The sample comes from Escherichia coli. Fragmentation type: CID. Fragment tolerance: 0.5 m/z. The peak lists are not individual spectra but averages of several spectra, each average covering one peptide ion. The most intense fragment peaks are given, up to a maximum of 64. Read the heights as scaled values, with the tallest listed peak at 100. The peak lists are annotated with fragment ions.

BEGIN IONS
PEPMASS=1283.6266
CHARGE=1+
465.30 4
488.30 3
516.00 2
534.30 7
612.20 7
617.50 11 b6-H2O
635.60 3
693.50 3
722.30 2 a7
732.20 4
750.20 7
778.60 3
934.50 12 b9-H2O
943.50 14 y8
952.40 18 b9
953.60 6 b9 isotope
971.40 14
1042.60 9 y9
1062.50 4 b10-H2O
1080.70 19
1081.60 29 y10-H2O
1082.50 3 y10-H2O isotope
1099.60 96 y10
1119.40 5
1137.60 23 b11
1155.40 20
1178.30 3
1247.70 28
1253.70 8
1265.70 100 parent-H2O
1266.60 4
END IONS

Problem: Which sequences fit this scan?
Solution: SPGVFFDSDKGK
Probability: 99%
Lower-ranked matches: nothing close

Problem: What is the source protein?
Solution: DNA-directed RNA polymerase subunit beta (rpoB, P0A8V2), residues 152 to 163.

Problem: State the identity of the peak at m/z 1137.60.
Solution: It is b11 at m/z 1137.60: the first 11 residues (SPGVFFDSDKG), charge 1+.